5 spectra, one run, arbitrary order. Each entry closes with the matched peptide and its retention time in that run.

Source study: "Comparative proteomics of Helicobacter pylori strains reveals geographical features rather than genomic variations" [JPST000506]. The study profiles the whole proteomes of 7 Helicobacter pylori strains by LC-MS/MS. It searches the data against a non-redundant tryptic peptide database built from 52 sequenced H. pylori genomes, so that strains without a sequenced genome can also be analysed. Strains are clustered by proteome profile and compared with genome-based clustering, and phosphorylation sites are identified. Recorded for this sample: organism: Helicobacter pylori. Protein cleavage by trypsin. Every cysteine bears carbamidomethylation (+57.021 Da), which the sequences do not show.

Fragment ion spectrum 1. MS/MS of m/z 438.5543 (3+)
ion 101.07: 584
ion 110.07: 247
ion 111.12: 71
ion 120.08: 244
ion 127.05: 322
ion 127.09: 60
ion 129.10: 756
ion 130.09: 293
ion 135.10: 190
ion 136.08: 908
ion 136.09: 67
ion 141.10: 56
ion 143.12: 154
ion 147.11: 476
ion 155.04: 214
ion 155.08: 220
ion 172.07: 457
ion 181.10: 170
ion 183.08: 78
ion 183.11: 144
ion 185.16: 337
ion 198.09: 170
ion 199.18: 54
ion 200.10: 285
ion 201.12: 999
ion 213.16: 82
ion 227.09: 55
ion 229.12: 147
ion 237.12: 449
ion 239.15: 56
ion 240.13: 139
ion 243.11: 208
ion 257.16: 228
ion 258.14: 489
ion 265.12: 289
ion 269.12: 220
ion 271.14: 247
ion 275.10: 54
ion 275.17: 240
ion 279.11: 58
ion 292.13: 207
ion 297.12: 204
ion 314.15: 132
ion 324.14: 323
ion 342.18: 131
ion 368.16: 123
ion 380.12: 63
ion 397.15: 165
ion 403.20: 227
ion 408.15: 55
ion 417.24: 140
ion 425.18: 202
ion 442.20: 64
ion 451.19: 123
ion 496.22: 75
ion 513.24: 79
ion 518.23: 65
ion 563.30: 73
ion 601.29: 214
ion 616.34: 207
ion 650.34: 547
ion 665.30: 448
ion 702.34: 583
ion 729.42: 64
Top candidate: GNAAQAVTYYQK (0.99)
Annotated peaks: 101.07 Imm-Q, 129.10 y1-H2O, 130.09 y1-NH3, 136.08 Imm-Y, 147.11 y1, 155.04 b2-NH3, 172.07 b2, 243.11 b3, 257.16 y2-H2O, 258.14 y2-NH3, 271.14 internal-AAQ, 275.17 y2, 297.12 b4-NH3, 314.15 b4, 342.18 internal-AAQA, 425.18 b5-NH3, 442.20 b5, 496.22 b6-NH3, 513.24 b6, 601.29 y4, 702.34 y5
RT (min): 60.5

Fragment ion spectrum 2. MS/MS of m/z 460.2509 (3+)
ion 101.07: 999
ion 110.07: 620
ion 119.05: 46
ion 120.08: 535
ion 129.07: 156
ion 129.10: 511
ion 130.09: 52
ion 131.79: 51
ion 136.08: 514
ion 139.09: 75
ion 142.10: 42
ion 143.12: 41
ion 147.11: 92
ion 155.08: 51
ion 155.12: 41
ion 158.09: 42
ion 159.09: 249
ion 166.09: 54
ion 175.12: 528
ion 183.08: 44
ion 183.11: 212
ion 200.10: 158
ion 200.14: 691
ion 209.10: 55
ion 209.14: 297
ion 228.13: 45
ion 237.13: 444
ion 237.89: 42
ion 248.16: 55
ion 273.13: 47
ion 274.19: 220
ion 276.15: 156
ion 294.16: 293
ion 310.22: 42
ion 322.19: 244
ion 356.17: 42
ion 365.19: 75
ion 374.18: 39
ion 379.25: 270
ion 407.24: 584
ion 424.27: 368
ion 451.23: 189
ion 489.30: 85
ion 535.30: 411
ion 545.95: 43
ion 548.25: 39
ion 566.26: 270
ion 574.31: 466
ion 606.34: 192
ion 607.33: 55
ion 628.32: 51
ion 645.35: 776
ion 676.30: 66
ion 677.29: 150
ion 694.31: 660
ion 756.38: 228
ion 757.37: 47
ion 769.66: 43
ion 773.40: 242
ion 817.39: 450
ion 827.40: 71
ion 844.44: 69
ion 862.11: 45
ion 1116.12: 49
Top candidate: HVGIQAQANWVR (0.99)
Annotated peaks: 101.07 Imm-Q, 110.07 Imm-H, 158.09 y1-NH3, 159.09 Imm-W, 175.12 y1, 200.10 internal-QA, 209.14 a2, 237.13 b2, 274.19 y2, 276.15 b3-H2O, 294.16 b3, 379.25 a4, 407.24 b4, 535.30 b5, 574.31 y4, 606.34 b6, 628.32 y5-NH3, 645.35 y5, 756.38 y6-NH3, 773.40 y6, 844.44 y7
RT (min): 99.2

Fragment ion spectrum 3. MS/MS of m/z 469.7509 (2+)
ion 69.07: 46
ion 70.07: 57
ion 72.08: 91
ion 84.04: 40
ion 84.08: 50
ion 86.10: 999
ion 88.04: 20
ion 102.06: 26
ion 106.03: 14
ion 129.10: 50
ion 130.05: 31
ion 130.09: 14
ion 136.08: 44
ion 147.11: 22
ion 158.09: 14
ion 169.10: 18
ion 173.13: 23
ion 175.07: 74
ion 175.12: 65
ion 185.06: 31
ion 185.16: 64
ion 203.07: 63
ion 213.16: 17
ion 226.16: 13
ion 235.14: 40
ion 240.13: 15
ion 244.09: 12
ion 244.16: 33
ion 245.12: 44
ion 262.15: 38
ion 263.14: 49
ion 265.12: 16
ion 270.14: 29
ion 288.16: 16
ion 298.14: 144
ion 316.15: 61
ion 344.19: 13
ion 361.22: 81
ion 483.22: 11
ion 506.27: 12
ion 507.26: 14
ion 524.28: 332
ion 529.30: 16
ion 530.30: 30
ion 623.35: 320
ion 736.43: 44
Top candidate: DSIVYVSR (0.99)
Annotated peaks: 72.08 Imm-V, 86.10 Imm-L/I, 88.04 a1, 136.08 Imm-Y, 158.09 y1-NH3, 175.07 a2, 175.12 y1, 185.06 b2-H2O, 185.16 internal-IV-CO, 203.07 b2, 213.16 internal-IV, 235.14 internal-VY-CO, 245.12 y2-NH3, 262.15 y2, 263.14 internal-VY, 288.16 a3, 298.14 b3-H2O, 316.15 b3, 344.19 y3-NH3, 361.22 y3, 506.27 y4-H2O, 507.26 y4-NH3, 524.28 y4, 623.35 y5, 736.43 y6
RT (min): 70.5

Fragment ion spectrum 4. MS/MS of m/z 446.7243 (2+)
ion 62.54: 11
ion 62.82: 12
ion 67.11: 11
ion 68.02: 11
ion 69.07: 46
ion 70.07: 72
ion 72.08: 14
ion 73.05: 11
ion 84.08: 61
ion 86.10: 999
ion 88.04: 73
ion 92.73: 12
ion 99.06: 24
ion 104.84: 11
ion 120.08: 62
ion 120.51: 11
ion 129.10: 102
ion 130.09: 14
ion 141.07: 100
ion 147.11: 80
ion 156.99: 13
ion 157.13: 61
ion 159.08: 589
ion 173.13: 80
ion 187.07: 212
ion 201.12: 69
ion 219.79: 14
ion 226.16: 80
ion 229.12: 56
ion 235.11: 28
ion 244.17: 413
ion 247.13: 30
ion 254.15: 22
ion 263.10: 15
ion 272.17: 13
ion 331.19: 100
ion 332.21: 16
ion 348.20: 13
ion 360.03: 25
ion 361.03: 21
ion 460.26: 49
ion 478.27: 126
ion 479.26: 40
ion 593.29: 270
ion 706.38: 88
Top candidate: DAIDFSPK (0.99)
Annotated peaks: 70.07 Imm-P, 84.08 Imm-K-NH3, 86.10 Imm-L/I, 88.04 a1, 120.08 Imm-F, 129.10 y1-H2O, 130.09 y1-NH3, 147.11 y1, 159.08 a2, 187.07 b2, 201.12 internal-ID-CO, 226.16 y2-H2O, 229.12 internal-ID, 235.11 internal-FS, 244.17 y2, 263.10 internal-DF, 331.19 y3, 460.26 y4-H2O, 478.27 y4, 593.29 y5, 706.38 y6
RT (min): 104.4

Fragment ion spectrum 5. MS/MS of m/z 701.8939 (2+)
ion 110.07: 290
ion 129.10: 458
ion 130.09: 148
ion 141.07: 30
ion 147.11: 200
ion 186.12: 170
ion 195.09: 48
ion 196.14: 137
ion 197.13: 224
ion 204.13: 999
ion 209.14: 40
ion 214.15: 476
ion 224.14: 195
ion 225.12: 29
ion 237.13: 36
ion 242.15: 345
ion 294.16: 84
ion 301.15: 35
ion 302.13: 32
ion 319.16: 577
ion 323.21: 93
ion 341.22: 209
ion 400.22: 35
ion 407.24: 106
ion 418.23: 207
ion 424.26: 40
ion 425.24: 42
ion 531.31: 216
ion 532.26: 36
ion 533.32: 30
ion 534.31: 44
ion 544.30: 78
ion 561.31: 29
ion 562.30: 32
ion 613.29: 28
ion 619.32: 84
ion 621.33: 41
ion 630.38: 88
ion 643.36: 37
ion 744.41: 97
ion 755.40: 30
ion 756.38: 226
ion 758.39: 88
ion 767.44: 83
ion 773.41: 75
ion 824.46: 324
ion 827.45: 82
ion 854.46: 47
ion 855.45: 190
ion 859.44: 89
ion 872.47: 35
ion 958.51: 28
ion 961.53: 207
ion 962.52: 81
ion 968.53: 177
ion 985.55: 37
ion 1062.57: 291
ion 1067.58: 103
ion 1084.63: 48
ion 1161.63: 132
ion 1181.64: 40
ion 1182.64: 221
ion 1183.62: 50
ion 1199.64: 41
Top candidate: QLVTHGHVLVDGK (0.99)
Annotated peaks: 110.07 Imm-H, 129.10 y1-H2O, 130.09 y1-NH3, 147.11 y1, 186.12 y2-H2O, 195.09 internal-HG, 204.13 y2, 209.14 internal-HV-CO, 214.15 a2, 224.14 b2-H2O, 225.12 b2-NH3, 237.13 internal-HV, 242.15 b2, 294.16 internal-GHV, 301.15 y3-H2O, 302.13 y3-NH3, 319.16 y3, 323.21 b3-H2O, 341.22 b3, 400.22 y4-H2O, 407.24 internal-GHVL, 418.23 y4, 424.26 b4-H2O, 425.24 b4-NH3, 531.31 y5, 561.31 b5-H2O, 562.30 b5-NH3, 619.32 b6-NH3, 630.38 y6, 756.38 b7-NH3, 767.44 y7, 773.41 b7, 824.46 y8, 854.46 b8-H2O, 855.45 b8-NH3, 872.47 b8, 961.53 y9, 968.53 b9-NH3, 985.55 b9, 1062.57 y10, 1084.63 b10, 1161.63 y11, 1181.64 b11-H2O, 1182.64 b11-NH3
RT (min): 26.9